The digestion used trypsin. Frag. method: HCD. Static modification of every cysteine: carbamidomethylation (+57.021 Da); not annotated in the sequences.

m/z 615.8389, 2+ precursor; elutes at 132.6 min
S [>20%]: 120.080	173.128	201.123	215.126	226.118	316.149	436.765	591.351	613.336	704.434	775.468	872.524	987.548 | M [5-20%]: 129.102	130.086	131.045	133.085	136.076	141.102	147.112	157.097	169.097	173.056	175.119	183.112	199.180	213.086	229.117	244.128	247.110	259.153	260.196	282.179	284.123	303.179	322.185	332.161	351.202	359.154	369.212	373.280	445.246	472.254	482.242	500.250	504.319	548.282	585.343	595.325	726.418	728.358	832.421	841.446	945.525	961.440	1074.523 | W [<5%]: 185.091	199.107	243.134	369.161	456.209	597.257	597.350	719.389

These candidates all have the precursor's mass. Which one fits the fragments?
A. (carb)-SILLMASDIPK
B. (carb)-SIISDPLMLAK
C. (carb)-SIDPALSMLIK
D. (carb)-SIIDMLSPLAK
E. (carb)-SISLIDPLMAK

C - (carb)-SIDPALSMLIK. The counts of b and y ions that match are 4 for A, 4 for B, 14 for C, 4 for D and 4 for E.

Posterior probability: 99%
Interpreted peaks: 147.11 [y1], 260.20 [y2], 373.28 [y3], 504.32 [y4], 591.35 [y5], 704.43 [y6], 775.47 [y7], 872.52 [y8], 436.77 [y8^2], 987.55 [y9], 131.05 [b1], 244.13 [b2], 359.15 [b3], 456.21 [b4], 129.10 [y1-H2O], 130.09 [y1-NH3], 226.12 [b2-H2O], 282.18 [internal PAL], 284.12 [internal DPA], 332.16 [internal LSM], 369.21 [internal PALS], 445.25 [internal LSML], 500.25 [internal PALSM], 613.34 [internal PALSML]